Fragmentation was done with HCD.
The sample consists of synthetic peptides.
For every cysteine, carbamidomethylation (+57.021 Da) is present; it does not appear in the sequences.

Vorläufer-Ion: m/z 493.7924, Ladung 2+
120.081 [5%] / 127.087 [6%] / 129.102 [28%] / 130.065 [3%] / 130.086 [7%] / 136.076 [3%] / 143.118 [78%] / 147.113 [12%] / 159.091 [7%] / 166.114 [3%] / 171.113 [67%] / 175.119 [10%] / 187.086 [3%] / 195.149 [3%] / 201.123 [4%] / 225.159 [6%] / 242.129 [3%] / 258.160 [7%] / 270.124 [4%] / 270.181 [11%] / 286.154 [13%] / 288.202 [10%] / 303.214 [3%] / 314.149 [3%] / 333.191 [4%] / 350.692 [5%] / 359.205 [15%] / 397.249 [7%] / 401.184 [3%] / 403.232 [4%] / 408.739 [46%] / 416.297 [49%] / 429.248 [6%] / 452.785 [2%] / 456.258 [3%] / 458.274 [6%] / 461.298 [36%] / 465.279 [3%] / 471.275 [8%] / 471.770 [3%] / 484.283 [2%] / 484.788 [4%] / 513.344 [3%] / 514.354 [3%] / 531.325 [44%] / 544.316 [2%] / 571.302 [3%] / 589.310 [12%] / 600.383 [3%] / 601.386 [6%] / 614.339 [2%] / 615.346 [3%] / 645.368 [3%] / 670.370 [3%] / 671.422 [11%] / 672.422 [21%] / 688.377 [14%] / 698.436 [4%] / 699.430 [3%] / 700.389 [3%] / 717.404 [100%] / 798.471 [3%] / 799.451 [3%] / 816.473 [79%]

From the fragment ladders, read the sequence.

Neutral precursor mass: 985.570 Da, from m/z 493.7924 at charge 2+.

Here is the y series, read from the C-terminus and starting from water plus a proton (19.018):
y1 147.113: +128.095 = K
y2 303.214: +156.101 = R
y3 416.297: +113.083 = L/I
y4 531.325: +115.028 = D
y5 717.404: +186.079 = W
y6 816.473: +99.069 = V
MH+ - last y ion: 170.10 = maybe A + V, or G + L/I; order not shown

For the b series, read from the N-terminus and start from a proton (1.007):
b2 171.113: +170.106 = maybe A + V, or G + L/I; order not shown
b3 270.181: +99.068 = V
b4 456.258: +186.077 = W

These steps get as far as [170.106]VWDLRK, leaving the gaps open. L stands for leucine or isoleucine, which have the same mass.

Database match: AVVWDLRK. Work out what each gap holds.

Gap 170.106 -> AV (170.106)
Its calculated mass is 985.571 Da, and the precursor gives 985.570.

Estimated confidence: 99%
Interpreted peaks:
y1-H2O 129.102
y1-NH3 130.086
a2 143.118
y1 147.113
immonium W 159.091
b2 171.113
internal VW-CO 258.160
b3 270.181
internal VW 286.154
y2 303.214
y5-NH3(2+) 350.692
y5(2+) 359.205
internal VWD 401.184
y6(2+) 408.739
y3 416.297
b4 456.258
y7(2+) 458.274
p-H2O(2+) 484.788
y4 531.325
internal WDLR 571.302
y5 717.404
y6-NH3 799.451
y6 816.473